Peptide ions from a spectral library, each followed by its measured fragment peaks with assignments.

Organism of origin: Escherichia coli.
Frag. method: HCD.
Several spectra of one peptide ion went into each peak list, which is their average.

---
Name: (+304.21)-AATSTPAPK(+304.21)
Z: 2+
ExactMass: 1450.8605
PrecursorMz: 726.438
productMz: [109.81, 139.09, 141.09, 141.10, 143.10, 145.10, 145.11, 147.11, 149.12, 161.11, 163.10, 163.11, 165.12, 172.18, 201.18, 203.19, 205.19, 219.20, 223.20, 305.21, 376.25, 400.22, 434.25, 447.29, 451.32, 521.44, 548.37, 617.37, 617.86, 624.39, 714.40, 716.46, 736.42, 904.51, 1005.60, 1019.61, 1020.56, 1147.69, 1148.68, 1209.59, 1233.70, 1234.70, 1256.35, 1292.79, 1310.78]
rel: [6, 10, 6, 11, 26, 36, 11, 22, 11, 8, 8, 25, 6, 5, 100, 12, 20, 67, 9, 22, 42, 7, 23, 23, 11, 6, 63, 6, 39, 6, 7, 27, 12, 7, 8, 7, 8, 40, 72, 6, 9, 10, 7, 9, 31]
assignment: [null, null, null, null, null, null, null, null, null, null, null, null, null, null, null, null, null, null, null, "whole tag", "b1", null, null, "b2", "y1", null, "y2", null, null, null, null, "y4", "b5", "b7", "y7", null, null, null, null, null, null, null, null, null, null]
Conf.: confident

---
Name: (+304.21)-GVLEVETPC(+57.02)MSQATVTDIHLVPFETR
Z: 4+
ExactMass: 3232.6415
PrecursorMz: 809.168
productMz: [101.07, 102.06, 104.05, 110.07, 133.04, 136.08, 139.09, 141.10, 143.10, 145.10, 147.11, 149.12, 159.09, 163.10, 163.11, 166.10, 167.08, 175.12, 183.11, 201.12, 201.18, 203.19, 205.19, 213.09, 216.10, 219.19, 221.20, 223.20, 229.12, 230.10, 243.13, 249.05, 251.15, 258.09, 261.10, 276.17, 305.21, 323.22, 352.22, 362.23, 389.13, 418.30, 433.31, 451.32, 461.30, 499.78, 542.32, 574.39, 649.34, 675.44, 703.43, 748.40, 802.50, 861.49, 931.54, 988.57, 998.55, 1014.58, 1032.59, 1111.64, 1226.66, 1327.71, 1426.78, 1527.82]
rel: [17, 43, 11, 50, 14, 21, 10, 9, 12, 13, 12, 7, 14, 7, 7, 11, 12, 18, 7, 16, 26, 7, 10, 10, 10, 27, 8, 9, 14, 28, 11, 8, 13, 47, 15, 33, 15, 18, 9, 27, 13, 9, 17, 28, 57, 8, 7, 41, 90, 8, 100, 36, 32, 27, 35, 7, 28, 9, 18, 17, 8, 18, 9, 9]
assignment: ["immonium Q", "immonium E", "immonium M", "immonium H", "immonium C(cam)", null, null, null, null, null, null, null, null, null, null, null, null, "y1", "int(TV-H2O)", "int(TV)", null, null, null, null, "int(SQ)", null, null, null, "int(EV)", "int(PC(+57.02)-CO)", "int(LE)", null, "int(IH)", "int(PC(+57.02))", null, "y2", "whole tag", null, null, "b1", "int(PC(+57.02)M)", null, "a2", null, "b2", "y8^2", null, "b3", "y5", "a4", "b4", "y6", "b5", "y7", "b6", null, "y8", "b7-H2O", "b7", "y9", "y10", "y11", "y12", "y13"]
Conf.: confident

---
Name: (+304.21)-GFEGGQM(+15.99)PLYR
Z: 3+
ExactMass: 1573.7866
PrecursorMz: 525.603
productMz: [101.07, 102.06, 104.05, 110.07, 129.07, 131.09, 136.08, 139.09, 141.09, 141.10, 143.10, 145.10, 145.11, 147.11, 149.12, 153.11, 157.10, 158.08, 158.09, 159.09, 159.10, 160.09, 161.11, 162.10, 163.10, 163.11, 165.12, 166.10, 169.06, 175.12, 183.15, 186.09, 195.08, 198.09, 201.18, 203.18, 205.19, 211.14, 219.19, 221.20, 223.20, 243.11, 248.15, 259.10, 305.21, 321.16, 323.22, 338.18, 362.23, 376.25, 418.30, 440.28, 451.32, 481.31, 509.30, 531.30, 548.32, 631.35, 635.33, 638.35, 695.36, 752.39, 873.46, 880.45]
rel: [33, 54, 11, 76, 11, 14, 42, 22, 15, 19, 29, 34, 17, 31, 18, 35, 15, 16, 15, 21, 11, 16, 35, 15, 37, 24, 20, 73, 9, 75, 20, 12, 9, 9, 84, 27, 27, 14, 70, 20, 20, 11, 33, 17, 37, 17, 42, 39, 93, 13, 19, 15, 68, 30, 44, 11, 100, 17, 24, 29, 23, 12, 14, 16]
assignment: ["immonium Q", "immonium E", "immonium M", null, null, null, "immonium Y", null, null, null, null, null, null, null, null, null, null, null, "y1-NH3", null, null, null, null, null, null, null, null, null, null, "y1", null, null, null, null, null, null, null, null, null, null, null, "int(GGQ)", null, null, "whole tag", "y2-NH3", null, "y2", "b1", null, null, null, null, "a2", "b2", "y4-NH3", "y4", "y5-CH4SO", null, "b3", "b4", "b5", "y8-CH4SO", "b6"]
Conf.: confident

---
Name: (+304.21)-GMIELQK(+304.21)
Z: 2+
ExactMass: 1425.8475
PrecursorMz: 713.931
productMz: [101.07, 102.06, 104.05, 110.07, 129.10, 139.09, 141.09, 141.10, 143.10, 145.10, 145.11, 147.11, 149.12, 157.10, 159.10, 160.09, 161.11, 163.10, 163.11, 165.12, 166.10, 175.12, 188.11, 188.15, 199.11, 201.18, 203.18, 205.19, 219.19, 221.19, 223.20, 233.13, 233.17, 243.14, 261.16, 305.21, 323.22, 362.23, 451.32, 465.28, 493.27, 562.35, 578.36, 579.37, 606.36, 692.46, 707.41, 735.40, 821.50, 848.49, 934.59, 976.54, 993.57, 994.56, 1065.63, 1104.64, 1105.63, 1122.65, 1208.67, 1266.75, 1268.74, 1280.74, 1282.76, 1284.76]
rel: [8, 5, 5, 8, 5, 18, 13, 15, 26, 25, 17, 26, 19, 12, 7, 5, 10, 13, 15, 8, 22, 5, 10, 5, 10, 100, 29, 35, 70, 19, 24, 5, 64, 5, 48, 23, 7, 49, 65, 23, 54, 8, 11, 13, 32, 14, 7, 50, 14, 24, 7, 19, 5, 8, 6, 6, 5, 67, 13, 6, 5, 5, 7, 10]
assignment: ["immonium Q", "immonium E", "immonium M", null, null, null, null, null, null, null, null, null, null, null, null, null, null, null, null, null, null, null, null, null, null, null, null, null, null, null, null, null, null, null, null, "whole tag", null, "b1", "y1", "a2", "b2", "y2-NH3", "a3", "y2", "b3", "y3", "a4", "b4", "y4", "b5", "y5", "b6", null, null, "y6", null, null, null, null, null, null, null, null, null]
Conf.: confident

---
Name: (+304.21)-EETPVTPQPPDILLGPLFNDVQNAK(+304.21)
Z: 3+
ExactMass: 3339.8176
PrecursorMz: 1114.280
productMz: [101.07, 127.09, 139.09, 141.10, 143.10, 145.10, 145.11, 147.11, 149.12, 155.08, 166.10, 183.15, 201.18, 203.19, 205.19, 211.15, 213.09, 219.19, 221.20, 223.20, 226.12, 268.17, 298.18, 305.21, 310.14, 326.17, 395.23, 423.23, 434.26, 451.32, 508.32, 522.36, 535.25, 536.31, 563.30, 587.29, 620.32, 621.41, 636.41, 646.34, 649.40, 664.35, 706.42, 725.91, 747.44, 764.46, 860.47, 863.53, 917.51, 933.53, 943.51, 961.52, 978.56, 1075.59, 1078.11, 1092.60, 1158.63, 1186.63, 1239.67, 1449.81, 1451.79, 1506.83, 1507.83, 1619.90]
rel: [9, 9, 9, 7, 12, 14, 7, 10, 9, 16, 8, 21, 33, 8, 9, 19, 15, 28, 8, 9, 29, 12, 9, 16, 93, 8, 46, 63, 26, 47, 18, 22, 10, 40, 31, 7, 9, 9, 20, 16, 16, 67, 7, 9, 11, 22, 36, 18, 13, 8, 31, 72, 10, 8, 8, 23, 13, 100, 12, 20, 7, 22, 23, 9]
assignment: ["immonium Q", "int(GP-CO)", null, null, null, null, null, null, null, "int(GP)", null, "int(PL-CO)", null, null, null, "int(PL)", "int(PD)", null, null, null, "int(PQ)", "int(LGP)", "int(TPV)", "whole tag", "int(PPD)", "int(PDI)", "int(PVTP)", "int(PPDI)", "b1", "y1", null, "y2", "int(PQPPD)", "int(PPDIL)", "b2", "int(PLFND)", null, null, null, "b3-H2O", "int(PPDILL)", "b3", null, null, "y4-NH3", "y4", "b5", "y5", null, "a6", "b6-H2O", "b6", "y6", null, "y17^2", "y7", "a8", "b8", "y8", "y10", null, "y11", "y11+i", "y12"]
Conf.: confident

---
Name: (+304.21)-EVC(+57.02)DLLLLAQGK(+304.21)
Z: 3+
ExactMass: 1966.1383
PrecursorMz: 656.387
productMz: [101.07, 102.06, 102.39, 110.07, 136.08, 139.09, 141.09, 141.10, 143.10, 145.10, 145.11, 147.11, 149.12, 155.08, 157.13, 159.09, 166.10, 169.13, 171.11, 185.13, 197.13, 199.18, 200.10, 201.18, 203.18, 205.19, 219.19, 221.20, 223.20, 226.12, 227.18, 259.09, 276.07, 290.15, 305.21, 309.70, 323.22, 374.72, 401.19, 404.70, 419.25, 434.26, 451.32, 454.76, 461.24, 490.28, 508.34, 517.78, 533.32, 580.36, 618.39, 619.37, 636.40, 696.39, 707.44, 808.38, 820.52, 837.48, 908.52, 921.47, 979.55, 1006.56, 1034.55, 1147.64]
rel: [11, 9, 7, 25, 9, 9, 7, 10, 14, 15, 9, 13, 9, 9, 8, 7, 10, 10, 7, 7, 8, 14, 9, 45, 13, 16, 43, 12, 16, 8, 14, 8, 12, 7, 20, 14, 7, 7, 7, 12, 12, 36, 42, 11, 14, 8, 79, 7, 25, 7, 8, 26, 26, 7, 44, 100, 16, 7, 7, 96, 11, 7, 81, 29]
assignment: ["immonium Q", "immonium E", null, null, null, null, null, null, null, null, null, null, null, null, "int(LA-CO)", null, null, null, null, "int(LA)", null, "int(LL-CO)", "int(AQ)", null, null, null, null, null, null, null, "int(LL)", null, "int(C(+57.02)D)", null, "whole tag", null, null, null, null, null, null, "b1", "y1", null, null, null, "y2", null, "b2", null, "y3-H2O", "y3-NH3", "y3", null, "y4", "b4", "y5", null, null, "b5", null, "a6", "b6", "b7"]
Conf.: confident